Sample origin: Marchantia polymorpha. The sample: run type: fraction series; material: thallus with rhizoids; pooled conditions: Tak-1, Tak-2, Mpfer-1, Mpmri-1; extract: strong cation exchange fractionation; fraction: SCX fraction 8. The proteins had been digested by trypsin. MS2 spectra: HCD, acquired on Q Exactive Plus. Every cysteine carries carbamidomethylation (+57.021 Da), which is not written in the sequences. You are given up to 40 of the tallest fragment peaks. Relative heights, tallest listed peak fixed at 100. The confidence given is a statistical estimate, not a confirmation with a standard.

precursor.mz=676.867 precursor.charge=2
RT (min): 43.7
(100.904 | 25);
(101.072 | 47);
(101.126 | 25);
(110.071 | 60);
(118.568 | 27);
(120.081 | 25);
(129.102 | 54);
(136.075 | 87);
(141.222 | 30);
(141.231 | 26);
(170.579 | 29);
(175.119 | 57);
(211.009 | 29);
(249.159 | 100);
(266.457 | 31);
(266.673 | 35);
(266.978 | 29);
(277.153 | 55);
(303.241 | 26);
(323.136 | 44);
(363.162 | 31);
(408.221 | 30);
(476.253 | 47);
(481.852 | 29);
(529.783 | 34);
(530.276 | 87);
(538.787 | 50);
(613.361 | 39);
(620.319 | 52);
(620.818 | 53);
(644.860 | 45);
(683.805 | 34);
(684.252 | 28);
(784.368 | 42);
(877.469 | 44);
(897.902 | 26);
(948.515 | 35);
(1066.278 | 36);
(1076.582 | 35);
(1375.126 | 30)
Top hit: IYQALQDVM[Oxidation]KK - 0.90
Formula: C60H101N15O18S
Theoretical neutral mass: 1351.7170 Da
Share of listed intensity explained: 52%
Bond coverage: 4 of 10
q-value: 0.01
Identified fragments: y7 877.47, y8 948.52, y9 1076.58, y9 2+ 538.79, y10 2+ 620.32, b2 277.15, b4 476.25, y1-H2O 129.10, y9-H2O 2+ 529.78, y9-NH3 2+ 530.28, a2 249.16, precursor-CH4SO 2+ 644.86, int YQA 363.16, imm. Q 101.07, imm. Y 136.08, y10 2+ 13C 620.82